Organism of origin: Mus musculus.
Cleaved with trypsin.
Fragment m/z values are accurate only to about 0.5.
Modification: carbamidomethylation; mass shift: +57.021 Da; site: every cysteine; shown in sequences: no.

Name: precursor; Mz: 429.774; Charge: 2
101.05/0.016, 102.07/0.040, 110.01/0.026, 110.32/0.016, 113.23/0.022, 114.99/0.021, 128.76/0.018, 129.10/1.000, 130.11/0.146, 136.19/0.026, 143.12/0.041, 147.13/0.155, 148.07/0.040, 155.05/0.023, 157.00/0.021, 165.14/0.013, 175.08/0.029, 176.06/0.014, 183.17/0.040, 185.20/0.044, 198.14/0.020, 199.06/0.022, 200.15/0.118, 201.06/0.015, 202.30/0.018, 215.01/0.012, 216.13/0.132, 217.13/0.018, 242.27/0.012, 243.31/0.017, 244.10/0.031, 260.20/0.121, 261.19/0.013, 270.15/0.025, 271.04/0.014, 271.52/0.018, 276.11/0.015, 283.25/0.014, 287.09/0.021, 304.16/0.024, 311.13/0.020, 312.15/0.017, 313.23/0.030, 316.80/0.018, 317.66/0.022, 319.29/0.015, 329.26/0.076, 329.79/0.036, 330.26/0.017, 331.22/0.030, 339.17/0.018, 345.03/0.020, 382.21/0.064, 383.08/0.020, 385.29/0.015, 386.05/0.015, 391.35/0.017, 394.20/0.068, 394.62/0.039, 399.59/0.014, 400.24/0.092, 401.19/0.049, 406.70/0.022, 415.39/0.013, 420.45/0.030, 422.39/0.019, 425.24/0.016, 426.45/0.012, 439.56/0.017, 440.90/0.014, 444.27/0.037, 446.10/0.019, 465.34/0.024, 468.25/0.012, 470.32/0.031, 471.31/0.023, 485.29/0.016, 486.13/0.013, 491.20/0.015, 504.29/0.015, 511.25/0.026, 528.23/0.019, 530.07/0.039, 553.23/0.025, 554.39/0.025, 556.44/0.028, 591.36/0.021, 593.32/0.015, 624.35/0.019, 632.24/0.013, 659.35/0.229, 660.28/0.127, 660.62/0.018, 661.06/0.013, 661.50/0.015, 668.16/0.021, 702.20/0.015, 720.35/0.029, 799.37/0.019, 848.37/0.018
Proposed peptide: AKSQIALK
Certainty: good
Modifications: none | Calculated mass: 857.5335 Da | Intensity explained: 46% | Cleavages seen: 6 of 7 | Neutral mass: 857.533 Da
What each peak is: y1-H2O at 129.10, y1 at 147.13, b2-NH3 at 183.17, b2 at 200.15, y2 at 260.20, b3-NH3 at 270.15, b3 at 287.09, y3-H2O at 313.23, y3 at 331.22, y4 at 444.27, b5-NH3 at 511.25, y6 at 659.35, y6 iso1 at 660.28